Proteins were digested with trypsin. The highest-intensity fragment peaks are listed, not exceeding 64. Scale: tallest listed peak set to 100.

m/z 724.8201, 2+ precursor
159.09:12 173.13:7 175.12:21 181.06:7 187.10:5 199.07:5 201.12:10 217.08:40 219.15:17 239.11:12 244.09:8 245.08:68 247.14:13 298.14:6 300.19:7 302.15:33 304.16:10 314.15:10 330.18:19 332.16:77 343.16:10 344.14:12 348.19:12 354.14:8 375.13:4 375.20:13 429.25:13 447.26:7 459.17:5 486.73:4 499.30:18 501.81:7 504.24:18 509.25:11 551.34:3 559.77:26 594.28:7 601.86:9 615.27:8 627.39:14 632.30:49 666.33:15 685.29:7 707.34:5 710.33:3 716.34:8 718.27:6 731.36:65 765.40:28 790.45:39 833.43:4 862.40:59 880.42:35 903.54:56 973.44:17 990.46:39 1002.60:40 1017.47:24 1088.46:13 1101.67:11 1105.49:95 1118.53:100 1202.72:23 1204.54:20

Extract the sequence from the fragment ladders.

The precursor ion (m/z 724.8201, charge 2+) has a neutral mass of 1447.626 Da.

For the y series, read from the C-terminus and start from water plus a proton (19.018):
y1 175.12: +156.10 = R
y2 304.16: +129.04 = E
y3 375.20: +71.04 = A
y4 504.24: +129.04 = E
y5 632.30: +128.06 = Q
y6 731.36: +99.06 = V
y7 862.40: +131.04 = M
y8 990.46: +128.06 = Q
y9 1105.49: +115.03 = D
From the last y ion to the whole peptide (MH+): 343.14 = unidentified residues

For the b series, read from the N-terminus and start from a proton (1.007):
b2 245.08: +244.07 = a gap that could be D + E, or M(+15.99) + P
b3 344.14: +99.06 = V
b4 459.17: +115.03 = D
b6 718.27: +259.10 = a gap that could be C + R, or M + Q

These singly charged ions give only part of the sequence: [244.07]VDQMVQEAER.

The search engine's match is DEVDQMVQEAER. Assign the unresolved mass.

244.07 = DE (calculated 244.070)
The whole peptide comes to 1447.625 Da, against 1447.626 measured.

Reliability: 99%
Marked peaks:
- 175.12: y1
- 304.16: y2
- 375.20: y3
- 504.24: y4
- 632.30: y5
- 731.36: y6
- 862.40: y7
- 990.46: y8
- 1105.49: y9
- 245.08: b2
- 344.14: b3
- 459.17: b4
- 718.27: b6
- 615.27: y5-NH3
- 973.44: y8-NH3
- 486.73: y8-H2O++
- 1088.46: y9-NH3
- 217.08: a2
- 244.09: int. DQ
- 343.16: int. VDQ
- 375.13: int. DQM